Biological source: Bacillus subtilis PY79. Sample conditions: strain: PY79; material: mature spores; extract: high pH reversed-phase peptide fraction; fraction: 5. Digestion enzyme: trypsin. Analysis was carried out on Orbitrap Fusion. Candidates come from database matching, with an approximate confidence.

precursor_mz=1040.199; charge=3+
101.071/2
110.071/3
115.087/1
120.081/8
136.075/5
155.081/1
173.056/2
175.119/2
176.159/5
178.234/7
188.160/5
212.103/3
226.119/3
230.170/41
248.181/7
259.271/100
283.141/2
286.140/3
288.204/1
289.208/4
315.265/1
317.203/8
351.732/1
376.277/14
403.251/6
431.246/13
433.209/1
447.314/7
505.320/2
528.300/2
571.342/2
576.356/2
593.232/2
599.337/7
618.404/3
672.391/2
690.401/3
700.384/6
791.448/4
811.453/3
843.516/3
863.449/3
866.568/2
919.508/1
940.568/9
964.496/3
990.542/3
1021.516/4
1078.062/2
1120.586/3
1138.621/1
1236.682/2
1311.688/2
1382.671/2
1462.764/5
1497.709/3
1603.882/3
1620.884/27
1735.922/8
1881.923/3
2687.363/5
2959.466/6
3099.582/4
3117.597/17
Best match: [+229.1629]-SNPATYTGVFDDIRDVFAQTNEAK[+229.1629] with an M+1 precursor (0.90)
Modifications: a TMT 6/10/11-plex tag on the N-terminus and a TMT 6/10/11-plex tag on K24; Calculated mass: 3116.5820 Da; Bonds covered: 19 of 23; Taxon: Bacillus subtilis
Identified fragments: 230.170: whole tag, 1620.884: y12, 3117.597: p, 376.277: y1, 431.246: b2, 1735.922: y13, 120.081: F immonium, 317.203: b1, 447.314: y2, 599.337: b4, 700.384: b5, 403.251: a2, 2687.363: y22, 136.075: Y immonium, 1021.516: b8, 289.208: a1, 791.448: y5, 990.542: y7, 1497.709: b12, 863.449: b6, 690.401: y4, 964.496: b7, 1881.923: b15, 1120.586: b9, 1603.882: y12-17, 672.391: y4-18, 1236.682: y9, 283.141: internal NPA, 528.300: b3, 571.342: a4, 101.071: Q immonium, 576.356: y3, 1382.671: b11, 919.508: y6, 433.209: internal PATY